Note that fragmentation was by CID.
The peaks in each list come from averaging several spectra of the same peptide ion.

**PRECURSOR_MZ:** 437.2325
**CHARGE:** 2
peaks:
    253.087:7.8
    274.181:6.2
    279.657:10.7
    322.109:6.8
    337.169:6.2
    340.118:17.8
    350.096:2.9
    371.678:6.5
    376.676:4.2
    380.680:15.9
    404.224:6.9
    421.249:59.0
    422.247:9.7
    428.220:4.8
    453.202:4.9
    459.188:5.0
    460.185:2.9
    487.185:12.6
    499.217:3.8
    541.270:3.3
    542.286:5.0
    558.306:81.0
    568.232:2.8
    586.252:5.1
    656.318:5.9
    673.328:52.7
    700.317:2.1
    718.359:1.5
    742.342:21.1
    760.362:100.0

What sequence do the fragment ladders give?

Precursor at m/z 437.2325 and 2+, hence neutral mass 872.450 Da.

Here is the y series, read from the C-terminus and starting from water plus a proton (19.018):
y2 274.181: +255.163 = perhaps R + V (order unknown)
y3 421.249: +147.068 = F
y4 558.306: +137.057 = H
y5 673.328: +115.022 = D
y6 760.362: +87.034 = S
Intact peptide (MH+) less the final y ion: 113.10 = L/I

Result: LSDHF<gap 255.163>, incomplete where a mass is shown. L stands for leucine or isoleucine, which have the same mass.

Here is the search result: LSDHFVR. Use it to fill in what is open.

VR accounts for the 255.163 gap (calc. 255.170).
Peptide mass: 872.450 Da (calculated).

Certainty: 0.99
Fragment ions: y2 274.181, y3 421.249, y4 558.306, y4(2+) 279.657, y5 673.328, y5(2+) 337.169, y6 760.362, y6(2+) 380.680, b4 453.202, y3-17 404.224, y6-18(2+) 371.678, parent-18(2+) 428.220, int DH 253.087, int SDH-18 322.109, int SDH 340.118, int SDHF 487.185, int DHFV 499.217, y3+i 422.247